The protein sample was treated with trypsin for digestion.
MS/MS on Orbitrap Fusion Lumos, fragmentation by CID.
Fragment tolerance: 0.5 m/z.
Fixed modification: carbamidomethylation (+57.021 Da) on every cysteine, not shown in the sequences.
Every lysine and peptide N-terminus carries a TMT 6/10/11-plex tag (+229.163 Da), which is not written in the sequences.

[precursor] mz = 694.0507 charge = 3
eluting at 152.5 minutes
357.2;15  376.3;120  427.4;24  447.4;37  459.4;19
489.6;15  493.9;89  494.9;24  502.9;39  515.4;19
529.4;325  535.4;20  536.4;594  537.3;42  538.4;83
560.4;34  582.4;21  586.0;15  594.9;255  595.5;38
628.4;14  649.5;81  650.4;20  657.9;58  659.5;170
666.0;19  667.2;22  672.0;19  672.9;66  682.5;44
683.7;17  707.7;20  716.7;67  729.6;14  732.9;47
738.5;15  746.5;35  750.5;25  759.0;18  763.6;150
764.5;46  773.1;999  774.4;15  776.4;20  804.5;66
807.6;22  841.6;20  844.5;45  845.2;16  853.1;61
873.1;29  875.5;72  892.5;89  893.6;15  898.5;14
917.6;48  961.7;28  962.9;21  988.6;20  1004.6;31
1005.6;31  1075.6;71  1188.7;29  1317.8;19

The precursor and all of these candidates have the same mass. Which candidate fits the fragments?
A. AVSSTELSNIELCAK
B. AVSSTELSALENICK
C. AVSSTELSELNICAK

B, which is AVSSTELSALENICK. Matches among the b and y ions: 8 for A, 15 for B and 7 for C.

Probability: 0.99
Peak assignments:
376.3,y1
493.9,b8-H2O^2+
502.9,b8^2+
529.4,b9-H2O^2+
536.4,y2
537.3,y2 iso1
538.4,b9^2+
582.4,y8^2+
594.9,b10^2+
649.5,y3
659.5,b11^2+
716.7,b12^2+
746.5,y4-NH3
763.6,y4
764.5,y4 iso1
773.1,b13^2+
804.5,b6
853.1,b14^2+
875.5,y5-NH3
892.5,y5
893.6,y5 iso1
917.6,b7
1004.6,b8
1005.6,y6
1075.6,b9
1188.7,b10
1317.8,b11